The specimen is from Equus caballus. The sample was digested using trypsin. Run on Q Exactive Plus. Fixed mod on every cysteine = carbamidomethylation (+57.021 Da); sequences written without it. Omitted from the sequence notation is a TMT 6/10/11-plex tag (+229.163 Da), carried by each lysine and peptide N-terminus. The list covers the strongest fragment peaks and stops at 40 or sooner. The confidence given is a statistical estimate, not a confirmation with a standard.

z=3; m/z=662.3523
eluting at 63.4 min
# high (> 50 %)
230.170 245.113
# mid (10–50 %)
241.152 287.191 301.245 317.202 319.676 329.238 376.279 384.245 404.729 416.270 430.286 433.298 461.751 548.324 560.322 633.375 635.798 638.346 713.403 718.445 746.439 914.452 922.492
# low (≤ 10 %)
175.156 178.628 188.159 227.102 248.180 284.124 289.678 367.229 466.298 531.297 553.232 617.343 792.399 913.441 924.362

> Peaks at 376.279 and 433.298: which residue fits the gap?
It works out to 57.019, which fits glycine (G) (residue mass 57.021).

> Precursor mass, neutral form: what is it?
From (m/z − 1.00728) × 3 we get 1984.035 Da.

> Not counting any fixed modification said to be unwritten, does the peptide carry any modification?
Yep: deamidation on N13.

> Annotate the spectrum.
376.279 y1 +K, 433.298 y2 +G, 548.324 y3 +N(+0.98), 792.399 y5 +DE, 367.229 b1 +H, 466.298 b2 +V, 638.346 b4 +GD, 319.676 b4²⁺, 404.729 b6²⁺ +LG, 922.492 b7 +N, 461.751 b7²⁺, 416.270 y2-NH3, 531.297 y3-NH3, 230.170 tag ion

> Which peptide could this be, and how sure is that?
HVGDLGNVTADEN(+0.98)GK (prob. 99%)

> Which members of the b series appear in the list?
b1, b2, b4, b6 and b7.